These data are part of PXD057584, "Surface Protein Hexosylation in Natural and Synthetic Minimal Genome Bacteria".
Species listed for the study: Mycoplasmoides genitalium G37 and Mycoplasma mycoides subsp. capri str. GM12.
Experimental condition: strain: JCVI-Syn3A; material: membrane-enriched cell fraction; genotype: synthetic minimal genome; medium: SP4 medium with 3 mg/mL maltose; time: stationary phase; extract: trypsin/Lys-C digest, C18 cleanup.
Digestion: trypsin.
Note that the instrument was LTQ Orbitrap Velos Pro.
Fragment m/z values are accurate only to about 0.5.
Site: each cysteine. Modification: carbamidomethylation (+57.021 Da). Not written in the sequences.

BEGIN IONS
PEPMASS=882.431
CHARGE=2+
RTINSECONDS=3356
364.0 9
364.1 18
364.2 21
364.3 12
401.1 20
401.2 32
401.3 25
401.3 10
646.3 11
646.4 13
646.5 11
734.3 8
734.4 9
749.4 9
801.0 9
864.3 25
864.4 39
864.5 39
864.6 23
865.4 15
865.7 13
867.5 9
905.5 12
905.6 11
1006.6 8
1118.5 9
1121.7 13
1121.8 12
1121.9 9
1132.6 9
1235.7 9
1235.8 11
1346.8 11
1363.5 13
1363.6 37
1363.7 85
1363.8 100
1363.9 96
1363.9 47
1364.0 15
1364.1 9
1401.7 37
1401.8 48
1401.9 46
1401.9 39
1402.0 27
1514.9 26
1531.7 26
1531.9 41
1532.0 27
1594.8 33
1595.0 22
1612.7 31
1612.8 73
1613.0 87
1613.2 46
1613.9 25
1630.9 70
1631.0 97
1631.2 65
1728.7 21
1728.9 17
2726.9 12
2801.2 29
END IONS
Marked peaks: y4+ 401.2, b5+ 646.4, b8+ 905.5, b9+ 1006.6, y11+ 1118.5, b10+ 1121.7, b11+ 1235.8, b12-NH3+ 1346.8, b12+ 1363.8, b14-NH3+ 1514.9, b14+ 1531.9, b15-H2O+ 1613.0, b15+ 1631.0
Peptide: RTQIFSTATDNQPAVD
Chance of being right: 99%
Could also be: nothing close
Theoretical neutral mass: 1762.8486 Da
Share of listed intensity explained: 25%
Bond coverage: 8 of 15
Protein match: Chaperone protein DnaK (dnaK, Q6MT06)
Protein positions: 394-409
Cleavage: one end was not made by the enzyme
Residues whose order the peaks leave open: R1-F5, S6-A8, P13-A14